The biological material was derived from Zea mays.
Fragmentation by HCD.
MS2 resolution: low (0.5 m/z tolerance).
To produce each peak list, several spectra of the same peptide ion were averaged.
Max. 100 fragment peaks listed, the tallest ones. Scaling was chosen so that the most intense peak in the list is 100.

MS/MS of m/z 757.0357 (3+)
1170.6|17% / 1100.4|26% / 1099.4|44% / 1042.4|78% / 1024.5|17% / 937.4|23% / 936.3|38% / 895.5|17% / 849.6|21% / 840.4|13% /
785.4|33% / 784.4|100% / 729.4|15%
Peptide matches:
#1 FGFHDAFNYKEEPDLGAALK: 90%
Formula: C106H149N25O31
Intensity explained: 93%
Bond coverage: 5 of 19
Peaks accounted for:
784.4: y8
1042.4: y10
1099.4: b9
936.3: b8
785.4: y8 iso1
1100.4: b9 iso1
937.4: b8 iso1
849.6: b14++
1170.6: y11
895.5: y9-H2O
840.4: b14-H2O++